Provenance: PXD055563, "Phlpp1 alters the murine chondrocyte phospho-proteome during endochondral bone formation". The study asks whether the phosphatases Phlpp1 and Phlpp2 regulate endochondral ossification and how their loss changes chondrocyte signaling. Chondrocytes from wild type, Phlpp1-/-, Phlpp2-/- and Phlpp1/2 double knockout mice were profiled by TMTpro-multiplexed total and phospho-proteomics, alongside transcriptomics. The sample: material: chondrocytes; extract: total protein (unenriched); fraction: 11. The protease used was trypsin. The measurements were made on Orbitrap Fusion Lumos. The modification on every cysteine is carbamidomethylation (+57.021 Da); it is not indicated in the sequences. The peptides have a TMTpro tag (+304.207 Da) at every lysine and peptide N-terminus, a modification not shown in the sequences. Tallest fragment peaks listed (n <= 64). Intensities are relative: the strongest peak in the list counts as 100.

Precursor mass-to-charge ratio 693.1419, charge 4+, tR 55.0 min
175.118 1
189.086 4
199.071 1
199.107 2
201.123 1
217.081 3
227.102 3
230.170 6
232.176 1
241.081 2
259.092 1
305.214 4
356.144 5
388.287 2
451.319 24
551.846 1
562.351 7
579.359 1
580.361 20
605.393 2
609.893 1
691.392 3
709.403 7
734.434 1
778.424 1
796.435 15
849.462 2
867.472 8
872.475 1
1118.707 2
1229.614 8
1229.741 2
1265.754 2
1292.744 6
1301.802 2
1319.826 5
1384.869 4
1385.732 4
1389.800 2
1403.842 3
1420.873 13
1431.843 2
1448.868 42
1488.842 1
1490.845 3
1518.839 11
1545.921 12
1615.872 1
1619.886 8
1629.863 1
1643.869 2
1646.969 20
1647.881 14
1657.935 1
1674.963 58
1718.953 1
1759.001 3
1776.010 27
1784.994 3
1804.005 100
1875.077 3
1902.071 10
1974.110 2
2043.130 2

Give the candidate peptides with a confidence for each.
KRPEVTEPEEVASEEK, probability 99%

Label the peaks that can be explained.
1804.005,b10
1674.963,b9
1448.868,b7
1776.010,a10
451.319,y1
580.361,y2
1646.969,a9
796.435,y4
1420.873,a7
1545.921,b8
867.472,y5
562.351,y2-H2O
709.403,y3
1319.826,b6
356.144,int(EPE)
305.214,whole tag
189.086,int(SE-CO)
227.102,int(PE)
691.392,y3-H2O
217.081,int(SE)
1974.110,b12
1431.843,b7-NH3
241.081,int(EE-H2O)
849.462,y5-H2O
2043.130,b13-H2O
199.107,int(PE-CO)
1657.935,b9-NH3
778.424,y4-H2O
201.123,int(VT)
259.092,int(EE)
199.071,int(SE-H2O)
609.893,b5++
551.846,b4-NH3++